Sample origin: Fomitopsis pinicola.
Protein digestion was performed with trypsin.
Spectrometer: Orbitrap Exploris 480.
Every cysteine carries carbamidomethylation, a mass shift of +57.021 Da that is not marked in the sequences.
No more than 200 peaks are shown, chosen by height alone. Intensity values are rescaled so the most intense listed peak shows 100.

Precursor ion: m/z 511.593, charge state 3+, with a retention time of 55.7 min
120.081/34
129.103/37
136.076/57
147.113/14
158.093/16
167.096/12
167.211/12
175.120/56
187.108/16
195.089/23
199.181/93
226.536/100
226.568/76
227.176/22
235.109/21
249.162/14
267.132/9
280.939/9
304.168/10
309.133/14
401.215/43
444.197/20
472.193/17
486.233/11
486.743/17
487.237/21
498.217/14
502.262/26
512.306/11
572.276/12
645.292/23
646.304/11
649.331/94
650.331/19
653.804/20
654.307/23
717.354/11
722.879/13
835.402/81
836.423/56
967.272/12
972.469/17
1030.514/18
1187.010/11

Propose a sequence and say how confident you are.
ILYNGHWFTPER
Conf.: 99%
Not ruled out: none found

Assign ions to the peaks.
imm. F = 120.081; imm. Y = 136.076; y1-NH3 = 158.093; y1 = 175.120; internal GH = 195.089; a2 = 199.181; b2 = 227.176; internal NGH = 309.133; y3 = 401.215; internal YNGH = 472.193; y7++ = 486.743; y4 = 502.262; y9++ = 572.276; y10-NH3++ = 645.292; y5 = 649.331; y5 iso1 = 650.331; y10++ = 653.804; y10++ iso1 = 654.307; y6 = 835.402; y7 = 972.469

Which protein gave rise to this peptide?
Argininosuccinate synthase (DAEQUDRAFT_764372, A0A165RIP2, Daedalea quercina), residues 322 to 333; number of other genes with the same peptide: 1.

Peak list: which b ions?
b2.

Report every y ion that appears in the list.
y1, y3, y4, y5, y6, y7, y9 and y10.

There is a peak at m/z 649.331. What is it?
What appears at m/z 649.331 is y5, namely the last 5 residues (FTPER), charge 1+.